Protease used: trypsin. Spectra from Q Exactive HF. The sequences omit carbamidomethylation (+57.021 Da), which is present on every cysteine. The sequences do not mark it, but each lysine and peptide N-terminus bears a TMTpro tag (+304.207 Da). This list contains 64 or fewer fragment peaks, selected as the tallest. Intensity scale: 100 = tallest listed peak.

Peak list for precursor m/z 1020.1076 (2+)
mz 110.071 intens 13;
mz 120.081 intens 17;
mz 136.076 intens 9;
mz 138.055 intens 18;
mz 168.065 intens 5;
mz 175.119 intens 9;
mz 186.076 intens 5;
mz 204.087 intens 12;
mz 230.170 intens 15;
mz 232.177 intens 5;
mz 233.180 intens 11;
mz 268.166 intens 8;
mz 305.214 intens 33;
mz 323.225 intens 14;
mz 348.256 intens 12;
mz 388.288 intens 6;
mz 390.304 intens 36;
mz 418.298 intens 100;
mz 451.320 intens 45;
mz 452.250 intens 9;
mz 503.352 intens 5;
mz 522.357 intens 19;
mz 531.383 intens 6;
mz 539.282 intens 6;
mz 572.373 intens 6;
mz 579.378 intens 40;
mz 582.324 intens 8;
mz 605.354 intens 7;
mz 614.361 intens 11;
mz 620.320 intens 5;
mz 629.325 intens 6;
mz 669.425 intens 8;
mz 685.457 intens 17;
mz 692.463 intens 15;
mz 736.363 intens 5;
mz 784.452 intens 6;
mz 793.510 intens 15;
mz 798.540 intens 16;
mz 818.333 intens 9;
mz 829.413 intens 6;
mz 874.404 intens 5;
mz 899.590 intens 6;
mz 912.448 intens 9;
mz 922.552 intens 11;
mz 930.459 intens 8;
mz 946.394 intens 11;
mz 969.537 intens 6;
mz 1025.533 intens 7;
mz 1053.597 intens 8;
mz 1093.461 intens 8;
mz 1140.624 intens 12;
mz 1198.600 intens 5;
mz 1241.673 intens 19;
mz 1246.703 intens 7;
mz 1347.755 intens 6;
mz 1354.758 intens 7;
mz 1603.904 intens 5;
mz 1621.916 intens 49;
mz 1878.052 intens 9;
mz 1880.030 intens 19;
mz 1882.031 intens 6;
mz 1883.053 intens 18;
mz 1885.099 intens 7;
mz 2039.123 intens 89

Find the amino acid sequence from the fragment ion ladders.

Neutral precursor mass: 2038.201 Da, from m/z 1020.1076 at charge 2+.

In the y series, reading runs from the C-terminus and begins at water plus a proton (19.018):
y1 451.320: +432.302 = K(+304.21)
y2 522.357: +71.037 = A
y3 579.378: +57.021 = G
y4 692.463: +113.085 = L/I
y5 793.510: +101.047 = T
y6 922.552: +129.042 = E
y7 1053.597: +131.045 = M
y8 1140.624: +87.027 = S
y9 1241.673: +101.049 = T
y10 1354.758: +113.085 = L/I
y 1621.916: +267.158 = unidentified residues
Last y ion to whole peptide (MH+): 417.29 = L/I with the terminal +304.21

The b series is read from the N-terminus and starts from a proton (1.007):
b1 418.298: +417.291 = L/I with the terminal +304.21
b3 572.373: +154.075 = possibly G + P
b4 685.457: +113.084 = L/I
b5 798.540: +113.083 = L/I
b6 899.590: +101.050 = T
b 1246.703: +347.113 = unidentified residues
b 1347.755: +101.052 = T

Putting the steps together: L[154.075]LLTSMETLGAK. This is not a full sequence. Mass does not tell L from I, so L stands for either.

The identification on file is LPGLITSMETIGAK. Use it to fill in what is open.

PG weighs 154.074, for the gap of 154.075.
Its calculated mass is 2038.199 Da, and the precursor gives 2038.201.

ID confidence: 99%
Fragment annotation: 268.166 [int. PGL], 305.214 [intact tag], 390.304 [a1], 418.298 [b1], 451.320 [y1], 522.357 [y2], 572.373 [b3], 579.378 [y3], 685.457 [b4], 692.463 [y4], 793.510 [y5], 798.540 [b5], 899.590 [b6], 922.552 [y6], 1053.597 [y7], 1140.624 [y8], 1241.673 [y9], 1246.703 [b9], 1347.755 [b10], 1354.758 [y10], 1603.904 [y13-H2O], 1621.916 [y13]